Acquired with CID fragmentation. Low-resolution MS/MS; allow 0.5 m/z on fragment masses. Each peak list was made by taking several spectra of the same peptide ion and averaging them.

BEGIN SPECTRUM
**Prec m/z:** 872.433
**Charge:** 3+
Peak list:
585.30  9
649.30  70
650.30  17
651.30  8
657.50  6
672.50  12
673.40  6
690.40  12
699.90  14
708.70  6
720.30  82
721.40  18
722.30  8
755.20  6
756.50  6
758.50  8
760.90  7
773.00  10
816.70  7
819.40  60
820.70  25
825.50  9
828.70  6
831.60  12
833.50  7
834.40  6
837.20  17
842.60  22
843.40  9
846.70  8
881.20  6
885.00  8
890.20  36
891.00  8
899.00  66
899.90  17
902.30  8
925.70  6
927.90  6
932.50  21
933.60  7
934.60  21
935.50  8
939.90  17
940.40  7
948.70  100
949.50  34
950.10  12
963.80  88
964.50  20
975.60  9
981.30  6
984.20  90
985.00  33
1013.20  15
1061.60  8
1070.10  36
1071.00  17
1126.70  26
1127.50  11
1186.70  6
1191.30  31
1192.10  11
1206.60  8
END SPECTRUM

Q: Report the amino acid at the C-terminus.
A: K (lysine).

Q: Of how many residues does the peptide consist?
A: A total of 22 residues.

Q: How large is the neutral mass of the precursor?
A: In daltons, 2614.277, from (m/z − 1.00728) × 3.

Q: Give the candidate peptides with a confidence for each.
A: AYELNVFSFFHLSQLVAPEM(ox)EK (confidence 99%)

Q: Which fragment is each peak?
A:
y5 649.30
y6 +A 720.30
y7 +V 819.40
y8 +L 932.50
y13²⁺ 773.00
y14²⁺ +F 846.70
y15²⁺ +S 890.20
y16²⁺ +F 963.80
y17²⁺ +V 1013.20
y18²⁺ +N 1070.10
y19²⁺ +L 1126.70
y20²⁺ +E 1191.30
b6 690.40
b14²⁺ 842.60
b15²⁺ +L 899.00
b16²⁺ +V 948.70
b17²⁺ +A 984.20
b14-H2O²⁺ 833.50
y5 isotope 650.30
y6 isotope 721.40
y8 isotope 933.60

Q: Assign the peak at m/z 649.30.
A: m/z 649.30 = y5; the last 5 residues (PEMEK), charge 1+.

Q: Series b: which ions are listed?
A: b6, b14, b15, b16 and b17.

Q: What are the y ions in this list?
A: y5, y6, y7, y8, y13, y14, y15, y16, y17, y18, y19 and y20.